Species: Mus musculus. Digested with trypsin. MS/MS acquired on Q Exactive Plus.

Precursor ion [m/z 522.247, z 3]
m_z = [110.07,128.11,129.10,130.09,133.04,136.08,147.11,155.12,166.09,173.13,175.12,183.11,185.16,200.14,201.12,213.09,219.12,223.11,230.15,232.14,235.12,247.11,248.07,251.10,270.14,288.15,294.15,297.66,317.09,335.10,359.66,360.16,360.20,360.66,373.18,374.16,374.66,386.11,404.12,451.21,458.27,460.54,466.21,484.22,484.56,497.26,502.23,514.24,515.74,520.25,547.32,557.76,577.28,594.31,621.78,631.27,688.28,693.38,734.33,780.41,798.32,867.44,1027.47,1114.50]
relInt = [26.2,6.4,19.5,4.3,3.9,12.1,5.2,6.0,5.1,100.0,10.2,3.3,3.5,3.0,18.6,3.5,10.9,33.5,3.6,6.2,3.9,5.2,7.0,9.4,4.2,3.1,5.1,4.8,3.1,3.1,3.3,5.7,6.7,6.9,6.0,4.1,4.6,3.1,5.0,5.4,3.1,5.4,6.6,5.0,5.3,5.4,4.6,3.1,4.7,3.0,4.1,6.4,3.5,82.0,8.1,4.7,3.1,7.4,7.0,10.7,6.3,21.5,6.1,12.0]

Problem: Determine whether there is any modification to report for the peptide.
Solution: Yes, specifically carbamidomethylation on C6.

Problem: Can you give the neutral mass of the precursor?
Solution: From (m/z − 1.00728) × 3 we get 1563.719 Da.

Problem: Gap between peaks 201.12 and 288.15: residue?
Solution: They sit 87.03 apart, and that matches serine (S) (residue mass 87.03).

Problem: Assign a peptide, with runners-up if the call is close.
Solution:
  SISYSC(+57.02)SSVPHQGR 90%

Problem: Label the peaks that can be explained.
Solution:
mz,ion
110.07,H immonium
133.04,C(cam) immonium
136.08,Y immonium
173.13,a2
175.12,y1
183.11,b2-H2O
201.12,b2
223.11,internal-SY-CO
232.14,y2
235.12,internal-PH
248.07,internal-SC(+57.02)
251.10,internal-SY
270.14,b3-H2O
288.15,b3
297.66,y5++
317.09,internal-SC(+57.02)S-H2O
335.10,internal-SC(+57.02)S
360.20,y3
497.26,y4
514.24,y9++
557.76,y10++
577.28,y5-NH3
594.31,y5
693.38,y6
780.41,y7
867.44,y8
1027.47,y9
1114.50,y10

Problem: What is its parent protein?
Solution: GATOR2 complex protein MIOS (Mios, Q8VE19), residues 743 to 756.